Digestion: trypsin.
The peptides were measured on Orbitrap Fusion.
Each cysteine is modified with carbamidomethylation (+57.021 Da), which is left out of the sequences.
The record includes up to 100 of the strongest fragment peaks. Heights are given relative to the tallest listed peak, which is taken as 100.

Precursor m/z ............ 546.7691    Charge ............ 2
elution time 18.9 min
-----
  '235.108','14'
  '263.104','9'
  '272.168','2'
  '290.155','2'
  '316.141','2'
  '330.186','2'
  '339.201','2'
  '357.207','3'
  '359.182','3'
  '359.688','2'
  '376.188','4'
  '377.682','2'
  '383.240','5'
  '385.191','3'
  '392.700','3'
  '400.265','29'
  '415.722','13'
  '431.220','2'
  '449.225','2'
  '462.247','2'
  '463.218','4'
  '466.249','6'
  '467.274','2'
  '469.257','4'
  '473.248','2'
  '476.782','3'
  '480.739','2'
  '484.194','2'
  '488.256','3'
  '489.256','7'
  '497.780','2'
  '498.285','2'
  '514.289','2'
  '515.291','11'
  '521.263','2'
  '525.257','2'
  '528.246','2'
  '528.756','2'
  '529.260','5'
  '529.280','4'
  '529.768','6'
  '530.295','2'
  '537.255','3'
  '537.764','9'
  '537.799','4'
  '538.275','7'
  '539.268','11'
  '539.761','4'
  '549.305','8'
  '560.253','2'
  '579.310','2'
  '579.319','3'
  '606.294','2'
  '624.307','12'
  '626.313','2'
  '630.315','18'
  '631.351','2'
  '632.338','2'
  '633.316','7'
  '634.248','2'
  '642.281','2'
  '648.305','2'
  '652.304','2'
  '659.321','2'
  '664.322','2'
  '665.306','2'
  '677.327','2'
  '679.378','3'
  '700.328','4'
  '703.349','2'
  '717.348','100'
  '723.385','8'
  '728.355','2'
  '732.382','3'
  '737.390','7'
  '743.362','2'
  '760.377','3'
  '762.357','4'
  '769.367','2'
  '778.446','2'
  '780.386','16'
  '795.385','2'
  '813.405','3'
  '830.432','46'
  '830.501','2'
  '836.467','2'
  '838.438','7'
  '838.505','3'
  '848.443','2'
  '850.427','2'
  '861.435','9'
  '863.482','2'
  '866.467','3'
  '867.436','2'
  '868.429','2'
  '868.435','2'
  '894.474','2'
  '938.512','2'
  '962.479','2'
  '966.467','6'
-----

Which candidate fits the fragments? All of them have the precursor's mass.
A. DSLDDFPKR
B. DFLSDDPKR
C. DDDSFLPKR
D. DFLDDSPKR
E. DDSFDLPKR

Selected: B, DFLSDDPKR. The matched b and y ions number 2 for A, 11 for B, 2 for C, 8 for D and 2 for E.

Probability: 99%
Fragment matches: {"717.35": "y6", "830.43": "y7", "400.27": "y3", "630.32": "y5", "235.11": "a2", "415.72": "y7^2", "515.29": "y4", "263.10": "b2", "537.76": "parent-18^2", "489.26": "y8^2", "383.24": "y3-17", "700.33": "y6-17", "463.22": "b4", "376.19": "b3", "359.18": "y6^2", "813.41": "y7-17", "480.74": "y8-17^2"}